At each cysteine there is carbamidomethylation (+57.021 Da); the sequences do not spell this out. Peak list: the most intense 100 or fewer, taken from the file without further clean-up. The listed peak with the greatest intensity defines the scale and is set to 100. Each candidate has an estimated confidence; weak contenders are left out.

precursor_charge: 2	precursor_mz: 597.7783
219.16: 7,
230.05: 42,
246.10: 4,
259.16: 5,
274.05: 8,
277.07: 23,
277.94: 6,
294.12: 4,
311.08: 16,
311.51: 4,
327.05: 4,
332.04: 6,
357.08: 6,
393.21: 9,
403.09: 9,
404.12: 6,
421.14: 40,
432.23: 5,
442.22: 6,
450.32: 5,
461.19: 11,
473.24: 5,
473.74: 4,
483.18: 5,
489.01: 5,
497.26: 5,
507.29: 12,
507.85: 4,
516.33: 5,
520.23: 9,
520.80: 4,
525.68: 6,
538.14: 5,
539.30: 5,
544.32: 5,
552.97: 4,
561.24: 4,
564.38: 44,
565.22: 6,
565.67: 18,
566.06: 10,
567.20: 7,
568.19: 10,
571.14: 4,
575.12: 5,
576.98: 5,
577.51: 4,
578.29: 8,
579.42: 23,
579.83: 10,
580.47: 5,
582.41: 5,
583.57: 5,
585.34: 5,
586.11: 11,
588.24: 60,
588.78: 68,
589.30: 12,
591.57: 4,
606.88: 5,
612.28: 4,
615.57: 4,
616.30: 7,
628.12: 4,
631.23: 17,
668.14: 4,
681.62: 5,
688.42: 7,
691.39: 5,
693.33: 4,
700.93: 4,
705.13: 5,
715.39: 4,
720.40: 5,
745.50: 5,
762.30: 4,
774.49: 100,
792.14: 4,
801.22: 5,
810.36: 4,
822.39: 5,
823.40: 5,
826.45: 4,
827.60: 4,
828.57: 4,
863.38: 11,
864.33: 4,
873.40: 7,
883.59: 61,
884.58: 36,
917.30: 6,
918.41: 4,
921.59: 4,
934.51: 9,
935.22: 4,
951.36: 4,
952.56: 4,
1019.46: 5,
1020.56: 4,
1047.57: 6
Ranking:
- SGEM[Oxidation]PLGGGFAR | 99%
Molecular formula: C50H79N15O17S | Monoisotopic mass: 1193.5499 Da | Matched intensity: 32% | Backbone bonds with an ion: 6 of 11 | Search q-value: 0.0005 | From protein: RRM domain-containing protein (AB1Y20_016553, A0AB34IBY3) | Protein positions: 150-161 | Organism: Prymnesium parvum | Order not shown by the fragments: S1-E3, P5-L6, F10-R12
Peak identities: 274.05 b3, 393.21 y3, 403.09 b4-H2O, 421.14 b4, 432.23 y4-H2O, 450.32 y4, 461.19 y9++, 507.29 y5, 564.38 y6, 565.22 y6 13C, 588.78 prec-H2O++, 631.23 b6, 774.49 y8

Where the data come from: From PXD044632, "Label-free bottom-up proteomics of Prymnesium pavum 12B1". The sample originates from Prymnesium parvum. The sample: strain: 12B1; material: lyophilized cell pellet; extract: tryptic peptides (urea/SDS lysate). The protease here was trypsin. Run on Orbitrap Fusion, fragmented with CID. Expect fragment mass errors of up to 0.5 m/z.